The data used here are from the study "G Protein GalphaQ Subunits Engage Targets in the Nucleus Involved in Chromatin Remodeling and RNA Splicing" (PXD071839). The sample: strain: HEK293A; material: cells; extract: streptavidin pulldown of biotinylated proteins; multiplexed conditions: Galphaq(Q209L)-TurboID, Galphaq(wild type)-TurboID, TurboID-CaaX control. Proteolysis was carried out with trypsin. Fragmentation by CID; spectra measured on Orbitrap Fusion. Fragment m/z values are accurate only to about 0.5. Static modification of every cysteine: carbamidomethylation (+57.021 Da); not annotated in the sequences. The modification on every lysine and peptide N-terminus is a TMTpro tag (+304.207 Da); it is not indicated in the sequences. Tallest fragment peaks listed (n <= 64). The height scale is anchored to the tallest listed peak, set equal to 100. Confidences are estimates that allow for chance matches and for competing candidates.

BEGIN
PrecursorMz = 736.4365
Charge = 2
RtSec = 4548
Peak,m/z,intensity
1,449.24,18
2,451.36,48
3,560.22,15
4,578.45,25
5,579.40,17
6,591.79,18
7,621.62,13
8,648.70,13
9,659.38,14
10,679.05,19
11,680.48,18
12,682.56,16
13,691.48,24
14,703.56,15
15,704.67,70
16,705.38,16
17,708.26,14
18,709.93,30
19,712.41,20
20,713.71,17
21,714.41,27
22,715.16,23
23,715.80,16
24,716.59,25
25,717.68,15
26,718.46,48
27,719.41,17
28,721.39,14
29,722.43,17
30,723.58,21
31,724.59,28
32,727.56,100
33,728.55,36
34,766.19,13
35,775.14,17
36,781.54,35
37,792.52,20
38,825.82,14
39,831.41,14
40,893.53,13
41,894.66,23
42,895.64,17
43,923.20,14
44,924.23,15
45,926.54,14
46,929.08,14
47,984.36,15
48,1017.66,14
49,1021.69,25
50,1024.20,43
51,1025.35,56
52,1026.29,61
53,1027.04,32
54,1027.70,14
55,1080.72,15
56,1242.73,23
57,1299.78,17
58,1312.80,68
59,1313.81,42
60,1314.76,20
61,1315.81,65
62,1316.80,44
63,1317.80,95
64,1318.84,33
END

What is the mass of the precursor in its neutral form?
1470.858 Da, from (m/z − 1.00728) × 2.

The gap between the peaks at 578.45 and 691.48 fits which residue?
Peak-to-peak difference 113.03; matches leucine or isoleucine (L/I), residue mass 113.08.

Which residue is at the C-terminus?
Lysine (K).

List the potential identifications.
SGEITTQK (near certain, 99%)

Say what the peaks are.
449.24,b2
451.36,y1
578.45,b3
680.48,y3
691.48,b4
727.56,prec-H2O(2+)
781.54,y4
792.52,b5
893.53,b6
894.66,y5
1021.69,b7
1080.72,y7

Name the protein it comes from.
Protocadherin gamma-B5 (PCDHGB5, Q9Y5G0), residues 294 to 301.